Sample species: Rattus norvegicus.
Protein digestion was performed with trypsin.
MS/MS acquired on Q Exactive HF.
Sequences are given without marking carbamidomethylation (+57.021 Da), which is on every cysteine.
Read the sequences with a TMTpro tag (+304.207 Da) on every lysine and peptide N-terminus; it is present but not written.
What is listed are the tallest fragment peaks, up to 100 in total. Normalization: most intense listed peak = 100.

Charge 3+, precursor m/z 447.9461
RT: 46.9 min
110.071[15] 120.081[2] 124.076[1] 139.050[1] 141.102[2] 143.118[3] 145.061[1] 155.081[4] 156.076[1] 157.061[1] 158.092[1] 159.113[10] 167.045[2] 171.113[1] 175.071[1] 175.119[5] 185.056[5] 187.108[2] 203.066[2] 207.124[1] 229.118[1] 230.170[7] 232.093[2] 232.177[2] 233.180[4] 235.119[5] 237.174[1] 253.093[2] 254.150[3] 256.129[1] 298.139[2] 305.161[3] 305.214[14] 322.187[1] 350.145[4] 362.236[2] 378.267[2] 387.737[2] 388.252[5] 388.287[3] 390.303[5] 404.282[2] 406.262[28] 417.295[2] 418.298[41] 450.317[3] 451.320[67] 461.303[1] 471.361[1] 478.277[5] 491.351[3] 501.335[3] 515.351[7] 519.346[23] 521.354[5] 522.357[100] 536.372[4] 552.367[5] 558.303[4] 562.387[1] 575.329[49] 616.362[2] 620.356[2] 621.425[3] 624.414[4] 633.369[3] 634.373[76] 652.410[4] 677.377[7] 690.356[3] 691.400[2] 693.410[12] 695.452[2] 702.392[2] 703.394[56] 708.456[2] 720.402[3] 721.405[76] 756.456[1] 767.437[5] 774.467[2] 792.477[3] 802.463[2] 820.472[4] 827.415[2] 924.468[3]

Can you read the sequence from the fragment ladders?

With m/z 447.9461 and charge 3+, the precursor has a neutral mass of 1340.816 Da.

The y ladder begins at 19.018 (water plus a proton) and is read from the C-terminus:
y1 451.320: +432.302 = K(+304.21)
y2 522.357: +71.037 = A
y3 621.425: +99.068 = V
y4 708.456: +87.031 = S
From: last y ion; to: whole peptide (MH+); difference: 633.37 = a gap, not read here

b ladder from the N-terminus, baseline proton = 1.007:
b1 406.262: +405.255 = T with the terminal +304.21
b2 519.346: +113.084 = L/I
b3 634.373: +115.027 = D
b4 721.405: +87.032 = S
b5 820.472: +99.067 = V
From the end of the b ladder to the whole peptide (MH+, less water): 503.34 = tentatively A + K(+304.21), order unknown

The peptide TLDSVAK is the match, with a theoretical mass of 1340.816 Da. The mass differences alone cannot distinguish L from I.

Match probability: 0.99
Peak labels: 143.118 int. VA-28; 159.113 int. SV-28; 171.113 int. VA; 175.071 int. DS-28; 185.056 int. DS-18; 187.108 int. SV; 203.066 int. DS; 229.118 int. LD; 305.214 whole tag; 378.267 a1; 406.262 b1; 451.320 y1; 491.351 a2; 501.335 b2-18; 519.346 b2; 522.357 y2; 616.362 b3-18; 621.425 y3; 634.373 b3; 693.410 a4; 703.394 b4-18; 708.456 y4; 721.405 b4; 792.477 a5; 802.463 b5-18; 820.472 b5